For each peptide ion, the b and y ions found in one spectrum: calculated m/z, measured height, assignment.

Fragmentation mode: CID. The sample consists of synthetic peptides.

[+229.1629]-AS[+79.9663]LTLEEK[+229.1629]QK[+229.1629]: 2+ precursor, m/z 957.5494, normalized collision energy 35
301.207(140) b1
376.276(360) y1
468.206(80) b2
504.334(170) y2
560.342(40) y5(2+)
581.290(150) b3
616.884(60) y6(2+)
667.408(60) y7(2+)
682.337(100) b4
705.886(40) b8(2+)
723.950(190) y8(2+)
769.915(270) b9(2+)
795.422(60) b5
807.449(150) y9(2+)
861.592(1000) y3
924.464(460) b6
990.635(850) y4
1053.507(330) b7
1119.677(560) y5
1232.761(650) y6
1333.809(590) y7
1410.765(160) b8
1446.893(520) y8
1538.823(90) b9
1613.892(60) y9

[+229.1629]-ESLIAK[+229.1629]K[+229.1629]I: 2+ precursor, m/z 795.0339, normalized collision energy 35
359.213(180) b1
446.245(190) b2
459.331(70) y4(2+)
489.360(200) y2
515.873(70) y5(2+)
550.858(120) b6(2+)
559.329(420) b3
572.415(50) y6(2+)
615.931(630) y7(2+)
672.413(410) b4
729.487(1000) b7(2+)
743.450(250) b5
846.618(300) y3
917.655(660) y4
1030.739(350) y5
1100.708(210) b6
1143.823(130) y6
1230.855(300) y7

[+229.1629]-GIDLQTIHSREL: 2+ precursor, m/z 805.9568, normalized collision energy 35
287.192(60) b1
400.276(90) b2
417.246(40) y3
492.267(10) y8(2+)
504.278(160) y4
515.303(850) b3
548.809(30) y9(2+)
554.322(50) b8(2+)
597.838(70) b9(2+)
606.323(40) y10(2+)
628.387(70) b4
641.337(220) y5
662.865(20) y11(2+)
675.888(180) b10(2+)
740.409(450) b11(2+)
754.421(170) y6
756.445(490) b5
855.468(140) y7
857.493(100) b6
970.577(180) b7
983.527(120) y8
1096.611(1000) y9
1107.636(100) b8
1194.668(50) b9
1211.638(140) y10
1324.722(50) y11

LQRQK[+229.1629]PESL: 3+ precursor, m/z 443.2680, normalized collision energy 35
132.102(73) y1
219.134(244) y2
242.150(98) b2
348.177(24) y3
398.251(122) b3
401.747(49) y5(2+)
442.287(49) b5(2+)
490.814(98) b6(2+)
526.310(98) b4
543.827(1000) y7(2+)
555.335(1000) b7(2+)
598.851(975) b8(2+)
607.856(463) y8(2+)